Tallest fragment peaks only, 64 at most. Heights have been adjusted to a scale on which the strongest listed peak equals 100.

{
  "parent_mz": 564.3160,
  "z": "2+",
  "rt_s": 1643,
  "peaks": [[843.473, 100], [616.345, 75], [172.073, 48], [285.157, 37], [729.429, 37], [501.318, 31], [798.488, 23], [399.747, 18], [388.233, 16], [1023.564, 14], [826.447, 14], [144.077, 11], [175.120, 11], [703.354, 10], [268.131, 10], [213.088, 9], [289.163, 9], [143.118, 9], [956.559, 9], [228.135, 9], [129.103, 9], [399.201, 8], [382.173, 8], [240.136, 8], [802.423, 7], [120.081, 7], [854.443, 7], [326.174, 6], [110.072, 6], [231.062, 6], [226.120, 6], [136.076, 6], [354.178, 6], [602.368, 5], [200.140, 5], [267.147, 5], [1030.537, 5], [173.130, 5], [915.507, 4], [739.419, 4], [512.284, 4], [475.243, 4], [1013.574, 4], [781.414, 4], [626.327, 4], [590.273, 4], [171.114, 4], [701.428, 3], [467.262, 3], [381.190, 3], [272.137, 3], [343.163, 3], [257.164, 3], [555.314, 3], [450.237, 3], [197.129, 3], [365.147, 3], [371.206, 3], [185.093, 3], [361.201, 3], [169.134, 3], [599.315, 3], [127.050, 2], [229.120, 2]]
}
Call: NGLNIDIVNR, confident
Modified residues: none | Chemical formula: C47H82N16O16 | Calculated monoisotopic mass: 1126.6095 Da | Error: +7.1 ppm | Cleavages seen: 9 of 9 | From protein: Phosphoserine phosphatase (serB, A0A4P6HI37) | Residues: 124-133
Peaks accounted for: 175.120 [y1], 289.163 [y2], 388.233 [y3], 501.318 [y4], 616.345 [y5], 729.429 [y6], 843.473 [y7], 956.559 [y8], 1013.574 [y9], 172.073 [b2], 285.157 [b3], 399.201 [b4], 512.284 [b5], 272.137 [y2-NH3], 371.206 [y3-NH3], 599.315 [y5-NH3], 826.447 [y7-NH3], 267.147 [b3-H2O], 268.131 [b3-NH3], 381.190 [b4-H2O], 382.173 [b4-NH3], 144.077 [a2], 257.164 [a3], 555.314 [precursor-H2O^2+], 143.118 [internal-GL-CO], 171.114 [internal-GL], 200.140 [internal-LN-CO], 228.135 [internal-LN], 229.120 [internal-ID], 343.163 [internal-NID]

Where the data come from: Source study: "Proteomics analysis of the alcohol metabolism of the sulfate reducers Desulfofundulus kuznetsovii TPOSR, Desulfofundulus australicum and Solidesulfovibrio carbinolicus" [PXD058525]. Digest: trypsin. Acquired on Orbitrap Exploris 480 with HCD.